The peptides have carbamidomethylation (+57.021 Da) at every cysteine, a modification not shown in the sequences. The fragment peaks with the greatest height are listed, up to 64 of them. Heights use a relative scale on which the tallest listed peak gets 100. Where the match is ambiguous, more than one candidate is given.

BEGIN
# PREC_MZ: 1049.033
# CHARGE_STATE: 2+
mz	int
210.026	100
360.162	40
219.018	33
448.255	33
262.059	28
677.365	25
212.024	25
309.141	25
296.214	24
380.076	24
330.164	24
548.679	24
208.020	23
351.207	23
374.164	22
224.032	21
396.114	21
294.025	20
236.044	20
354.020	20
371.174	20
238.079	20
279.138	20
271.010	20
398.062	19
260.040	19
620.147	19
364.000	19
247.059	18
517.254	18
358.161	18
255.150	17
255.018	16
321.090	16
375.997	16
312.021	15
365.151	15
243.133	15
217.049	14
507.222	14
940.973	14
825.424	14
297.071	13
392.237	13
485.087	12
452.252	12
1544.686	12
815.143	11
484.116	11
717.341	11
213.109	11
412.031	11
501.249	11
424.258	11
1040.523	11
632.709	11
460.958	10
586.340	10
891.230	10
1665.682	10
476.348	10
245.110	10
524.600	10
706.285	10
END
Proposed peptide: ILEDLCNISSLYEVPFGK (low, 60%); alternatively another sequence or form (low, 40%)
Explained peaks: 351.207 y(3), 448.255 y(4), 677.365 y(12)^2+, 1040.523 p-NH3^2+

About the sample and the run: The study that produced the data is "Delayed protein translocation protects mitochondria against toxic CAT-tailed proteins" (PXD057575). This sample is of Saccharomyces cerevisiae origin. The peptides result from digestion with trypsin. The instrument was impact II. Fragments with a clear isotope pattern were recalculated as singly charged ions.